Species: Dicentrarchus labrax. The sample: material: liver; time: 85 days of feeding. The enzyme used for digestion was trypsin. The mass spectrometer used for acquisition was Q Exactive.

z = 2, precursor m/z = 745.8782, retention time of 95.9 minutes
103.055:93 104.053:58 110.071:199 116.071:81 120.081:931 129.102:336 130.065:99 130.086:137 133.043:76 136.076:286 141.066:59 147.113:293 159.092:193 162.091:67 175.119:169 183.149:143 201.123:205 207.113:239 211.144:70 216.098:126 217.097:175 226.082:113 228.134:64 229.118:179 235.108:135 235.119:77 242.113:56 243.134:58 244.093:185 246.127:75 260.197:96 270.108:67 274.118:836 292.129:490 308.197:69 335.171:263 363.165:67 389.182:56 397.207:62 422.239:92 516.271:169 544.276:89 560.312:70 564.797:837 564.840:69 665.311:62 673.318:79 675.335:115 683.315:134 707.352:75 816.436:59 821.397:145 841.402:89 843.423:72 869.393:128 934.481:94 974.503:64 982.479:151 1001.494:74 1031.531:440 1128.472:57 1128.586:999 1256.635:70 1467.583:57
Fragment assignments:
147.11  y1
260.20  y2
707.35  y5
821.40  y6
934.48  y7
1031.53  y8
516.27  y8++
1128.59  y9
564.80  y9++
1256.64  y11
235.11  b2
292.13  b3
363.17  b4
129.10  y1-H2O
130.09  y1-NH3
217.10  b2-H2O
274.12  b3-H2O
207.11  a2
335.17  a4
183.15  int(PI-CO)
211.14  int(PI)
216.10  int(SGA)
228.13  int(IN)
308.20  int(PPI)
422.24  int(PPIN)
683.32  int(PPINC(cam)T)
120.08  F immonium
133.04  C(cam) immonium
159.09  W immonium
Assignment: FSGAPPINC(cam)TWLK
Conf.: 99%
PTMs: carbamidomethylation on C9 | Molecular formula: C69H103N17O18S | Precursor error: +2.1 ppm | Matched intensity: 69% | Bonds covered: 9 of 12 | Residues the ladder does not order: F1-S2, C9-W11